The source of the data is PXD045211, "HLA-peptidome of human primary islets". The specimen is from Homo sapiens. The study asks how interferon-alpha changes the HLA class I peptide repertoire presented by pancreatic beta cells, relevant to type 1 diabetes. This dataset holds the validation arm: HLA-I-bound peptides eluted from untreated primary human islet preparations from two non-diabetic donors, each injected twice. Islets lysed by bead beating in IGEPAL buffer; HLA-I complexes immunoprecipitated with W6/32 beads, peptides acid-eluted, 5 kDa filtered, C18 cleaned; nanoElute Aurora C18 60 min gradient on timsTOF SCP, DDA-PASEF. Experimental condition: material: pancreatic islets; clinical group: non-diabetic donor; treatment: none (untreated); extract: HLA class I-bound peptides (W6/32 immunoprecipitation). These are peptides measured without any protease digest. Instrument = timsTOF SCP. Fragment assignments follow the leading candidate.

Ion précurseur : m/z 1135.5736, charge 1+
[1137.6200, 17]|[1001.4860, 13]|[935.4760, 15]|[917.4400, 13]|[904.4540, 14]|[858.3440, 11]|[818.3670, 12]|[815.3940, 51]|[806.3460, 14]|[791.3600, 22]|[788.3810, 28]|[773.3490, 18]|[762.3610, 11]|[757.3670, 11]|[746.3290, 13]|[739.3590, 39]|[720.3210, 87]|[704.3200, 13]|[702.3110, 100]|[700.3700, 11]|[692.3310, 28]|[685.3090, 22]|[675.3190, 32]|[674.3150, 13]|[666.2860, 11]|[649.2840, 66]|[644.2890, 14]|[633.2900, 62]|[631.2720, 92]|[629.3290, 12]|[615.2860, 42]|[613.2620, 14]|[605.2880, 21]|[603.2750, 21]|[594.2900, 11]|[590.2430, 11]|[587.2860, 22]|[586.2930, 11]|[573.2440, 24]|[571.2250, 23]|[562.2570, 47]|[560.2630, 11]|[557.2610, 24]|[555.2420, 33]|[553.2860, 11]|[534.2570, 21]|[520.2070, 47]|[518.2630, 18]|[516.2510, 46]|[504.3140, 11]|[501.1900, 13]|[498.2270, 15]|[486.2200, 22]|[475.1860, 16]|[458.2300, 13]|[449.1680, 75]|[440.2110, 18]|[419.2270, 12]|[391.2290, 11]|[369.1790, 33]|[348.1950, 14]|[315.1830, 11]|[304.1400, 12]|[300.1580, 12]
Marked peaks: 300.16 int DAL | 348.20 b3+ | 449.17 int FGED | 516.25 b5-H2O+ | 534.26 b5+ | 631.27 b6-H2O+ | 649.28 b6+ | 692.33 a7+ | 702.31 b7-H2O+ | 720.32 b7+ | 788.38 y8+ | 815.39 b8-H2O+ | 904.45 b9+ | 917.44 y9-H2O+
Putative peptide: SIFGEDALANV
Match probability: 99%
Modified residues: none; Elemental formula: C50H78N12O18; Calculated mass: 1134.5557 Da; Error: +9.4 ppm; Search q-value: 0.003; Species: Homo sapiens; Neutral mass: 1134.566 Da; Order taken from the database: S1-F3, G4-E5, L8-A9, N10-V11